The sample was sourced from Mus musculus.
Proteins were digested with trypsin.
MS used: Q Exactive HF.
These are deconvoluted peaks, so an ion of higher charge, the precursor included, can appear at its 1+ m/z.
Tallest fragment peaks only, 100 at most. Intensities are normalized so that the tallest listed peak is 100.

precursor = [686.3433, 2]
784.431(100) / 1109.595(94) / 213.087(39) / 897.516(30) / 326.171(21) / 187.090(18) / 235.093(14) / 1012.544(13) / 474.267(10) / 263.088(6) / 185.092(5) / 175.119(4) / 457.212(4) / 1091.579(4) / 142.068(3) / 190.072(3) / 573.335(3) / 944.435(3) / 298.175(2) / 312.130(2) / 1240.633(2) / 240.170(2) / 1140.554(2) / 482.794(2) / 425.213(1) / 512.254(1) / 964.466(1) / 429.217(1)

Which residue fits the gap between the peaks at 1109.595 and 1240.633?
A difference of 131.038 is observed; it matches methionine (M), residue mass 131.040.

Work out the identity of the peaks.
* 175.119 = y1 +R
* 474.267 = y4 +GLE
* 573.335 = y5 +V
* 784.431 = y7 +PN
* 897.516 = y8 +L
* 1012.544 = y9 +D
* 1109.595 = y10 +P
* 1240.633 = y11 +M
* 263.088 = b2 +MM
* 1091.579 = y10-H2O
* 235.093 = a2
* 185.092 = internal PD-CO
* 213.087 = internal PD
* 326.171 = internal PDL
* 457.212 = internal MPDL

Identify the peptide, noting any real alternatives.
- MMPDLPNVGLER (confident)

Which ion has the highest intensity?
m/z 784.431, ion y7, the last 7 residues (PNVGLER), charge 1+.

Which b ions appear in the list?
b2.